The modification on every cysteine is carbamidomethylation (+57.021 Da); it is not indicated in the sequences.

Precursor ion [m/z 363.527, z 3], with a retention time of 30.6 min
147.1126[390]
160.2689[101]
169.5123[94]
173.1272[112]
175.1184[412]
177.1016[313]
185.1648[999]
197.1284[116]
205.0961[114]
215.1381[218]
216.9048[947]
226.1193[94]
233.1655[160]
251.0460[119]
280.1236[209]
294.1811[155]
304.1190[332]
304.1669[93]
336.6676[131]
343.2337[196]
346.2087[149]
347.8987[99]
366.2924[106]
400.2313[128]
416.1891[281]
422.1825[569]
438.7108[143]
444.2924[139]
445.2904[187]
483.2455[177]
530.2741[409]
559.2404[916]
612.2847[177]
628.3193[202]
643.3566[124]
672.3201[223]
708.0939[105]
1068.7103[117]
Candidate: LVGFIHSCR - almost certain
Formula: C48H77N15O12S; Theoretical neutral mass: 1087.5597 Da; Cleavages seen: 5 of 8; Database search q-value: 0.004; Observed mass: 1087.559 Da
Marked peaks:
175.12,y1
185.16,a2
280.12,y4^2
304.17,VGF internal
336.67,y5^2
422.18,y3
438.71,y7^2
559.24,y4
672.32,y5

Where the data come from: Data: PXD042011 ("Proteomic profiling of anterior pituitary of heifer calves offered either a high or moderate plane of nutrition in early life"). The biological source of the sample is Bos taurus. Conditions of this sample: material: anterior pituitary; time: 21 weeks of age. The sample was digested using trypsin. Instrument: Q Exactive HF (fragmentation by HCD).